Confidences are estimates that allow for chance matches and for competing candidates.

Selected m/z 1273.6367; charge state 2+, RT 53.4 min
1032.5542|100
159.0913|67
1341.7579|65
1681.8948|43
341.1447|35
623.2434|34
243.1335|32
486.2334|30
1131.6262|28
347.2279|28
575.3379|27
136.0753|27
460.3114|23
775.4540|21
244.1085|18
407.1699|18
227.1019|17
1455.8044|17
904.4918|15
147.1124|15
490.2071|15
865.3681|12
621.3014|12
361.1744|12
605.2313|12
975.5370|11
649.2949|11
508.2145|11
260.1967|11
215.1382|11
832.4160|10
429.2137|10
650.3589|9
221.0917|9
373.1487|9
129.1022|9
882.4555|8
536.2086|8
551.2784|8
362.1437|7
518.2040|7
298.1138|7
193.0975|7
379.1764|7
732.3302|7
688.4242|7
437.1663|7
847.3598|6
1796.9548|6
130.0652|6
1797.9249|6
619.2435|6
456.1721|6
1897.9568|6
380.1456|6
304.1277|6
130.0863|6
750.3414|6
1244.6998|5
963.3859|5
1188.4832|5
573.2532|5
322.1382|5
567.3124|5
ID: IEWGYTDPENPLVGAESIDLSLK, secure
Modifications: none
Formula: C115H176N26O39
Monoisotopic mass: 2545.2588 Da
Matched intensity: 84%
Bond coverage: 20 of 22
Protein: Uncharacterized protein (PCOR1329_LOCUS35078, A0ABN9T397)
Residues whose order the peaks leave open: I1-E2, P8-E9
Peaks accounted for:
  129.1022 y1-18
  130.0863 y1-17
  136.0753 Imm-Y
  147.1124 y1
  159.0913 Imm-W
  193.0975 int(GY-28)
  215.1382 a2
  221.0917 int(GY)
  227.1019 int(PE)
  243.1335 b2
  244.1085 int(WG)
  260.1967 y2
  304.1277 int(GYT-18)
  322.1382 int(GYT)
  341.1447 int(PEN)
  347.2279 y3
  373.1487 int(EWG)
  380.1456 int(YTD)
  407.1699 int(WGY)
  429.2137 b3
  437.1663 int(GYTD)
  456.1721 int(DPEN)
  460.3114 y4
  486.2334 b4
  508.2145 int(WGYT)
  536.2086 int(EWGY)
  551.2784 int(PENPL)
  567.3124 int(PLVGAE)
  575.3379 y5
  621.3014 a5
  649.2949 b5
  688.4242 y6
  732.3302 b6-18
  750.3414 b6
  775.4540 y7
  847.3598 b7-18
  865.3681 b7
  904.4918 y8
  975.5370 y9
  1032.5542 y10
  1131.6262 y11
  1188.4832 b10-17
  1244.6998 y12
  1341.7579 y13
  1455.8044 y14
  1681.8948 y16
  1897.9568 y18

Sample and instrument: The sample originates from Prorocentrum donghaiense. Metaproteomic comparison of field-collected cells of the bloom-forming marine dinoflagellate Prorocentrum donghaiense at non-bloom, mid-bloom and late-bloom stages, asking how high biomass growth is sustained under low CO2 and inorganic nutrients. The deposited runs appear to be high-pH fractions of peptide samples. Sample conditions: material: cells (field phytoplankton); setting: coastal sea, dinoflagellate bloom area; extract: tryptic peptides, high-pH reversed-phase fraction. Cleavage enzyme: trypsin. The spectra come from Q Exactive HF, and fragmentation was by HCD.